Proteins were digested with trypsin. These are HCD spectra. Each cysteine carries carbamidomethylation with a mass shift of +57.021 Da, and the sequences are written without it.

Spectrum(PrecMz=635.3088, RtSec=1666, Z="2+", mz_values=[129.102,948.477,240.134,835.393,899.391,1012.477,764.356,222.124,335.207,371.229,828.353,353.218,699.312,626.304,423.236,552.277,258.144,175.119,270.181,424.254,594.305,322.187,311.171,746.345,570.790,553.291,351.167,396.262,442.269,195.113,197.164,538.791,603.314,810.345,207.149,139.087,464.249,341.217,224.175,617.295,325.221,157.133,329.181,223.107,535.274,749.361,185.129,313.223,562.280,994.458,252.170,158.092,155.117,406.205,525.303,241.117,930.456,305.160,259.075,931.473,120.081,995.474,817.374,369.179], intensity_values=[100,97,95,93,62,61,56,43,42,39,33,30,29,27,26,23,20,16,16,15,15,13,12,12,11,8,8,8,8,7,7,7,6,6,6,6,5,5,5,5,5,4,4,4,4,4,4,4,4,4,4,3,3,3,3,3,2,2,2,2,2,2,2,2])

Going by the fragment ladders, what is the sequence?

Charge 2+ and m/z 635.3088 put the neutral mass of the precursor at 1268.603 Da.

y series | from C-terminus | start H2O + H+ (19.018):
y1 175.119: +156.101 = R
y2 322.187: +147.068 = F
y3 423.236: +101.049 = T
y4 552.277: +129.041 = E
y5 699.312: +147.035 = M(+15.99)
y6 828.353: +129.041 = E
y7 899.391: +71.038 = A
y8 1012.477: +113.086 = L/I
Delta mass, final y ion to intact peptide (MH+): 257.13 = maybe A + W, or E + K, or R + T; order not shown

b series, reading in from the N-terminus, initial value a proton (1.007):
b2 258.144: +257.137 = maybe E + K, or R + T; order not shown
b3 371.229: +113.085 = L/I
b4 442.269: +71.040 = A

Together the steps give [257.137]LAEM[+15.9949]ETFR, with each open stretch written as its mass. Read L as L or I.

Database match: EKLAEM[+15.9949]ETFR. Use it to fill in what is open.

- EK: calculated 257.138, observed 257.137
Total: 1268.607 Da calculated, 1268.603 Da from the precursor.

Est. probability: 99%
Matched peaks: {"175.119": "y1+", "322.187": "y2+", "423.236": "y3+", "552.277": "y4+", "699.312": "y5+", "828.353": "y6+", "899.391": "y7+", "1012.477": "y8+", "570.790": "y9++", "258.144": "b2+", "371.229": "b3+", "442.269": "b4+", "158.092": "y1-NH3+", "305.160": "y2-NH3+", "406.205": "y3-NH3+", "764.356": "y6-CH4SO+", "810.345": "y6-H2O+", "835.393": "y7-CH4SO+", "948.477": "y8-CH4SO+", "994.458": "y8-H2O+", "538.791": "y9-CH4SO++", "562.280": "y9-NH3++", "240.134": "b2-H2O+", "241.117": "b2-NH3+", "353.218": "b3-H2O+", "424.254": "b4-H2O+", "603.314": "prec-CH4SO++", "626.304": "prec-H2O++", "157.133": "internal-LA-CO", "185.129": "internal-LA", "313.223": "internal-KLA", "120.081": "imm. F"}